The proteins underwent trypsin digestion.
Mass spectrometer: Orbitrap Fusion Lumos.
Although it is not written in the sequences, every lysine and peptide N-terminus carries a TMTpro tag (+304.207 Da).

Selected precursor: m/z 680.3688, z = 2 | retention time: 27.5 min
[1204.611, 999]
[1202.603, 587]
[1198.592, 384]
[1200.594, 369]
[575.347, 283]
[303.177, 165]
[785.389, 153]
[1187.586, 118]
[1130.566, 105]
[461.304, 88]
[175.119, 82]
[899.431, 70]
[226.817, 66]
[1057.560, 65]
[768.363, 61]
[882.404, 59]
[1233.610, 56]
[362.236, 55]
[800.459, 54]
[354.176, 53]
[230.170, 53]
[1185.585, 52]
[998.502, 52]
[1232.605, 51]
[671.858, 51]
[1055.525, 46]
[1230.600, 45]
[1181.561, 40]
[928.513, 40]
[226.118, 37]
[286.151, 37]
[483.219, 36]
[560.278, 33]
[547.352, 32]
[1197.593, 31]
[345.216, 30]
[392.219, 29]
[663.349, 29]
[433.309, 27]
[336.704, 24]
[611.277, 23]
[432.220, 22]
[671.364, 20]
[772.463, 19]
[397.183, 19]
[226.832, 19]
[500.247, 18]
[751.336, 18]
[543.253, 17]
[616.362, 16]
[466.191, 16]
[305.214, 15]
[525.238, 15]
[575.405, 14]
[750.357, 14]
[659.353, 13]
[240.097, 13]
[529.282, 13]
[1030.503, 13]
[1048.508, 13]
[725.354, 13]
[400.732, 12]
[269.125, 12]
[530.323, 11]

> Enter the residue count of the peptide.
The peptide is 9 residues long.

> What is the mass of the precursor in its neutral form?
1358.723 Da, found by subtracting 1.00728 from the m/z and multiplying the difference by 2.

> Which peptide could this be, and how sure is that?
GVNPQQEQR
Certainty: firm

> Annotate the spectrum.
- b3, 575.35
- y2, 303.18
- y6, 785.39
- b2, 461.30
- y1, 175.12
- y7, 899.43
- b7, 1057.56
- y6-NH3, 768.36
- y7-NH3, 882.40
- b1, 362.24
- b5, 800.46
- internal PQQ, 354.18
- y8, 998.50
- precursor-NH3 2+, 671.86
- b6, 928.51
- y2-NH3, 286.15
- internal PQQE, 483.22
- y4, 560.28
- a3, 547.35
- a2, 433.31
- internal PQQEQ, 611.28
- y3, 432.22
- precursor-H2O 2+, 671.36
- a5, 772.46
- y4-NH3, 543.25
- intact tag, 305.21